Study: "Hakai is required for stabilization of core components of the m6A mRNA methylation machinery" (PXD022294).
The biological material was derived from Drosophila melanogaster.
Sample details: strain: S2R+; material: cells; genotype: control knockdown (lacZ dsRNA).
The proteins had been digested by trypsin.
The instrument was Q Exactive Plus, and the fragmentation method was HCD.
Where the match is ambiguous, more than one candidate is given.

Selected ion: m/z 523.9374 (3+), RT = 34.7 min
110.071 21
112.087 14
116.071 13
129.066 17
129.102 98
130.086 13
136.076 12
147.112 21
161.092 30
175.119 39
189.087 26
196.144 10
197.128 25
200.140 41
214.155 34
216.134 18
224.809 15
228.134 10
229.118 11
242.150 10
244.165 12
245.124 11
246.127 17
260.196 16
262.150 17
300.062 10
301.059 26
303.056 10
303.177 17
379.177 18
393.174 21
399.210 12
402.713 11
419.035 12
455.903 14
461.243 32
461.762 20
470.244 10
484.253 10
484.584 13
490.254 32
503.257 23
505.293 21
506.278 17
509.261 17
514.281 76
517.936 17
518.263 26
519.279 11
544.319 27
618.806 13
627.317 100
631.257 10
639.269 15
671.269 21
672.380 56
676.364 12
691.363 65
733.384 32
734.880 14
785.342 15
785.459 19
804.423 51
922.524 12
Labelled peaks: 175.119: y1 | 303.177: y2 | 544.319: y4 | 672.380: y5 | 785.459: y6 | 922.524: y7 | 461.762: y7 2+ | 519.279: y8 2+ | 627.317: y10 2+ | 691.363: y11 2+ | 461.243: y11 3+ | 734.880: y12 2+ | 490.254: y12 3+ | 189.087: b2 | 785.342: b7 | 393.174: b7 2+ | 618.806: y10-NH3 2+ | 631.257: b6-NH3 | 161.092: a2 | 517.936: prec-H2O 3+ | 518.263: prec-NH3 3+ | 110.071: H immonium | 112.087: R-NH3 immonium
Leading candidate: TSKSEDHLQQIQR, probability 0.99
PTMs: none
Molecular formula: C64H108N22O24
Precursor mass error: -0.2 ppm
Explained intensity: 43%
Protein match: PH and SEC7 domain-containing protein (Efa6, E1JIT7)
Taxon: Drosophila melanogaster
Observed mass: 1568.790 Da